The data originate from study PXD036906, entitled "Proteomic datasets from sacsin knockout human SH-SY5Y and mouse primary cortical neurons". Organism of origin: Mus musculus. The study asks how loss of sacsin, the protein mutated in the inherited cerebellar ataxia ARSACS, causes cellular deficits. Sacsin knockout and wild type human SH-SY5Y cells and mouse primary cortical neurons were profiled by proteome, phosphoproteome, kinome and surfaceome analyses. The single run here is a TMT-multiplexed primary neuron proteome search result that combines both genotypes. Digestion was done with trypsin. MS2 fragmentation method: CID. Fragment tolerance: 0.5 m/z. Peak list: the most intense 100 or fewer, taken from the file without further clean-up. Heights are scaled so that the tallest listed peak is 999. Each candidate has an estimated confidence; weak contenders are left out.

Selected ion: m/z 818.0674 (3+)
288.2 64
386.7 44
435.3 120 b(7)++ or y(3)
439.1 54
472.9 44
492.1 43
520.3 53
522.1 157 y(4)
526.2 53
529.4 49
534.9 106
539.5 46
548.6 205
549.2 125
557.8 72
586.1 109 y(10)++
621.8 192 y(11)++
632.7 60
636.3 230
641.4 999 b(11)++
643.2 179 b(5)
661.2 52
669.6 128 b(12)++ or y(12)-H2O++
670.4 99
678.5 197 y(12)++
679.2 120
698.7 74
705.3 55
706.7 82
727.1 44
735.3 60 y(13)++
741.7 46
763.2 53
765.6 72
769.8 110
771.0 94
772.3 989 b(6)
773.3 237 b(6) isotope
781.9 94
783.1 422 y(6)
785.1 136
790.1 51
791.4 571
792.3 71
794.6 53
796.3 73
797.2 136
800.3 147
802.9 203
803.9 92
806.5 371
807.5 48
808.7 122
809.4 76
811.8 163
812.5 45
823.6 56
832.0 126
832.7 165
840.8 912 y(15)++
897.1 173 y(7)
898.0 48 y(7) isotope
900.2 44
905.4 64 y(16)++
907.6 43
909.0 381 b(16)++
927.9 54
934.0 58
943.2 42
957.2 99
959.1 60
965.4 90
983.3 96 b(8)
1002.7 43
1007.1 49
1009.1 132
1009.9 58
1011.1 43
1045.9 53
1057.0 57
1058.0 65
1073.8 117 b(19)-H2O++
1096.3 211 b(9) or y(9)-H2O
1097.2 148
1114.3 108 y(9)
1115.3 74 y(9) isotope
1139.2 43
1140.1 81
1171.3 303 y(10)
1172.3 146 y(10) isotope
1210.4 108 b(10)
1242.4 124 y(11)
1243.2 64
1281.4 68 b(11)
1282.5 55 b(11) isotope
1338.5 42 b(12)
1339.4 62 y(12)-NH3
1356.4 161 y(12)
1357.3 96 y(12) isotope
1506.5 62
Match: (+229.16)-N(+0.98)GAGLEPNINAGGC(+57.02)NFNSFLR (prob. 95%)
PTMs: a TMT 6/10/11-plex tag on the N-terminus, deamidation on N1 and carbamidomethylation on C14
Formula: C102[13C]4H163N30[15N]O34S
Precursor error: -0.0 ppm
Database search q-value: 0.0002
Taxon: Mus musculus
Precursor neutral mass: 2451.180 Da